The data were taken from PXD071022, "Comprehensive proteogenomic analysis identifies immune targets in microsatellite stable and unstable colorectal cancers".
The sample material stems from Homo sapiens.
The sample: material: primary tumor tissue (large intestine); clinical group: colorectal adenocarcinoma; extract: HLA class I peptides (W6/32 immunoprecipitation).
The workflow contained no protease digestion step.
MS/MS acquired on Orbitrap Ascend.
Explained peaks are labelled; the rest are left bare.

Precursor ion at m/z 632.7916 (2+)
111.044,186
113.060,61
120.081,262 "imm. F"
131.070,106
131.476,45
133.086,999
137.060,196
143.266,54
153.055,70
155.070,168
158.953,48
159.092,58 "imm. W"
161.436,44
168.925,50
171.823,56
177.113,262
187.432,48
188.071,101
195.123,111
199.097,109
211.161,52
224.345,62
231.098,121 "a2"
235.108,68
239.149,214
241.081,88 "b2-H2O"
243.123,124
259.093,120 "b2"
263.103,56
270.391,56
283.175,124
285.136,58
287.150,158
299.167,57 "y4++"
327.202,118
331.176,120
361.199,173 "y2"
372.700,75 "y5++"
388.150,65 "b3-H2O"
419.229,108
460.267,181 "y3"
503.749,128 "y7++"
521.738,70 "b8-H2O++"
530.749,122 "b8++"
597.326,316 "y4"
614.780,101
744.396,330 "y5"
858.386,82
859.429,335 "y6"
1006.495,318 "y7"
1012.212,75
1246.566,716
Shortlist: {"EEFDFHVRW": 0.99}
PTMs: none
Chemical formula: C60H77N15O16
Monoisotopic mass: 1263.5673 Da
Mass error: +1.1 ppm
Protein: General vesicular transport factor p115 (USO1, O60763)
Measured neutral mass: 1263.569 Da
Residues the ladder does not order: none